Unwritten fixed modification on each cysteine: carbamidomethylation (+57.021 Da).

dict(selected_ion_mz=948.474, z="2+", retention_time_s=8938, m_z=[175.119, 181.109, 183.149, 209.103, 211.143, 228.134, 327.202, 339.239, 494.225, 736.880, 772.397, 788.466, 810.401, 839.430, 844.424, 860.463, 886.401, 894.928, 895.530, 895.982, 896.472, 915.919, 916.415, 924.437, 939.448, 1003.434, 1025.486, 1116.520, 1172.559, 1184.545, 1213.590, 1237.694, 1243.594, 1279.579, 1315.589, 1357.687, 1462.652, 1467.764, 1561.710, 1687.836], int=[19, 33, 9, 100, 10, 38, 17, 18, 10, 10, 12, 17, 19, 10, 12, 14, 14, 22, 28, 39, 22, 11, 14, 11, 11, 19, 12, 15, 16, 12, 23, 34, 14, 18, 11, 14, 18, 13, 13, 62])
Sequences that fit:
#1 HAPSFLAFTNPTTNSYK, probability 0.90
Modifications: none
Intensity explained: 36%
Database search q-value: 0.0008
Precursor neutral mass: 1894.933 Da
Residues the ladder does not order: H1-A2, P3-L6, P11-K17
Peak assignments: y7 at 810.401, y8 +N at 924.437, y9 +T at 1025.486, y10 +F at 1172.559, y11 +A at 1243.594, y15 at 1687.836, y15 2+ at 844.424, b2 +HA at 209.103, y4-NH3 at 494.225, a2 at 181.109

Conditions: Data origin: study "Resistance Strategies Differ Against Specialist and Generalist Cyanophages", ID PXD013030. Experimental condition: organism: Synechococcus; treatment: cyanophage infection. Peptides were produced with trypsin as the protease. Fragmentation: HCD; instrument: Q Exactive.